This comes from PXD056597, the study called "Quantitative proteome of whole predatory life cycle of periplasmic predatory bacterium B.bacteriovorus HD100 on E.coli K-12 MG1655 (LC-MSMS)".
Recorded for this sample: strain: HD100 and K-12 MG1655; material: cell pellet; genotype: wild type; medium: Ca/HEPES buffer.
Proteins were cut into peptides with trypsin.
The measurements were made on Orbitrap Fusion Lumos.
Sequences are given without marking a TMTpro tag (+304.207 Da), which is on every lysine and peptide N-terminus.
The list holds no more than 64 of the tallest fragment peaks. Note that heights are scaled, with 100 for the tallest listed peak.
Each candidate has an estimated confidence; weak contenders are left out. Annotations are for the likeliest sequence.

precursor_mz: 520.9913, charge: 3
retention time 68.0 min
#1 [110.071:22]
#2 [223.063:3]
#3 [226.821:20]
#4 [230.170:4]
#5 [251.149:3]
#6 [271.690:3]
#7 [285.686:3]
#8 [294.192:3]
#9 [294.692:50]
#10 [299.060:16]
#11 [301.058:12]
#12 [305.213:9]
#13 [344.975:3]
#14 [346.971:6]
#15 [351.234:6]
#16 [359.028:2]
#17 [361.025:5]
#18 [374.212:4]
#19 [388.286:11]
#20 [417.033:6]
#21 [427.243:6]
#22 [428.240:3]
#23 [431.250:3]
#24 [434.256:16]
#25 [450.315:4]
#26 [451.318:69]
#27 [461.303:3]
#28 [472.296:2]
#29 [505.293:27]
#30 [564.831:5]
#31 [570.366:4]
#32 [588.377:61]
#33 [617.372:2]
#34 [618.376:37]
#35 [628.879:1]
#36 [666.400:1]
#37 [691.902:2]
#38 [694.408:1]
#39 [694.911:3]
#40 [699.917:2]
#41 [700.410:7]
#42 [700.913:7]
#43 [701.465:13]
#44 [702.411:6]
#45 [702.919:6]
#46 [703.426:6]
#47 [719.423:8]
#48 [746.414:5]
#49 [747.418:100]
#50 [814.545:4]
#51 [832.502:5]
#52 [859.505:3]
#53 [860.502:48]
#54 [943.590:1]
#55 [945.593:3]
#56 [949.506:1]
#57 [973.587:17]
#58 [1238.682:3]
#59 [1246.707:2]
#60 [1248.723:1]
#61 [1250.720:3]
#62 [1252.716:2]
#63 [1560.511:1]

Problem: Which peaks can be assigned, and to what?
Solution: {"y1 +K": 451.318, "y2 +H": 588.377, "y2++": 294.692, "y3 +L": 701.465, "y3++": 351.234, "y4 +L": 814.545, "y5 +E": 943.590, "y5++": 472.296, "b1 +E": 434.256, "b2 +A": 505.293, "b3 +L": 618.376, "b4 +E": 747.418, "b5 +L": 860.502, "b6 +L": 973.587, "y2-H2O": 570.366, "a4": 719.423, "a5": 832.502, "a6": 945.593, "internal-LH": 251.149, "immonium H": 110.071, "whole tag": 305.213}

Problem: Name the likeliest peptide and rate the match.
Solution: EALELLHK
Confidence: high